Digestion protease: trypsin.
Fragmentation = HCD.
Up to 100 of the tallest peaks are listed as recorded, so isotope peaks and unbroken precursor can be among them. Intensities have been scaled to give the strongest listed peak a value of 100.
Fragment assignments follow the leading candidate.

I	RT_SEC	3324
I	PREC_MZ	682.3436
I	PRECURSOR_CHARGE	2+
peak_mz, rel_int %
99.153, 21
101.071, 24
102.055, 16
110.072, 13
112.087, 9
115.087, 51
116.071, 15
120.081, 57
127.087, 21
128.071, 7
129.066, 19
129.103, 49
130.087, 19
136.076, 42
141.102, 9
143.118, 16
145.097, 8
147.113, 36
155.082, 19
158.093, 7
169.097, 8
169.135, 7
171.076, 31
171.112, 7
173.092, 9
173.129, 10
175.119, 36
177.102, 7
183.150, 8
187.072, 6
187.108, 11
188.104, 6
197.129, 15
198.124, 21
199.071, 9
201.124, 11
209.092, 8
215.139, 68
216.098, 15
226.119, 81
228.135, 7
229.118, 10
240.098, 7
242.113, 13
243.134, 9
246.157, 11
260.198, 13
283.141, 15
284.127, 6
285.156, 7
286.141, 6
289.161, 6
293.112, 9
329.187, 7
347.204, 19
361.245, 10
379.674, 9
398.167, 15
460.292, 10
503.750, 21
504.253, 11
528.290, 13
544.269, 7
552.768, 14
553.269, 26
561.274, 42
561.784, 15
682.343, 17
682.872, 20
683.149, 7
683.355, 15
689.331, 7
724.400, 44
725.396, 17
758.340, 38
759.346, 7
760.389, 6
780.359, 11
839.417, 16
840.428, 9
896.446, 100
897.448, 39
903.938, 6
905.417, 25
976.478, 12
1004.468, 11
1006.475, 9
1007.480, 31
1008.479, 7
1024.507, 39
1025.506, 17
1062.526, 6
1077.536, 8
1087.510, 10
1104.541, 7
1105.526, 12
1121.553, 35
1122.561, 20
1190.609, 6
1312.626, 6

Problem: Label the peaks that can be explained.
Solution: 101.071: immonium Q, 102.055: a(1), 112.087: immonium R-NH3, 136.076: immonium Y, 158.093: y(1)-NH3, 175.119: y(1), 215.139: a(2), 243.134: b(2), 246.157: y(2), 283.141: int. PQG, 347.204: y(3), 398.167: int. PQGD, 460.292: y(4), 503.750: y(9)-H2O++, 504.253: y(9)-H2O++ 13C, 552.768: y(10)-NH3++, 682.343: parent++, 724.400: y(6), 839.417: y(7), 840.428: y(7) 13C, 896.446: y(8), 897.448: y(8) 13C, 1007.480: y(9)-NH3, 1008.479: y(9)-NH3 13C, 1024.507: y(9), 1025.506: y(9) 13C, 1104.541: y(10)-NH3, 1121.553: y(10), 1122.561: y(10) 13C

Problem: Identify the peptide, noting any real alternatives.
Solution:
  EIPQGDYTITAR | 99%

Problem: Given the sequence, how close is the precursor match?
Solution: The mass error is -3.9 ppm, as the calculated m/z is 682.3462.

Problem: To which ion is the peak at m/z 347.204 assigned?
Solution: Ion y(3) is the peak at m/z 347.204: the last 3 residues (TAR), charge 1+.

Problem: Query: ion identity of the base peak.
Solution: The peak at m/z 896.446 is assigned to y(8), which represents the last 8 residues (GDYTITAR), charge 1+.

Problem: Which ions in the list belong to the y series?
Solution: y1, y2, y3, y4, y6, y7, y8, y9 and y10.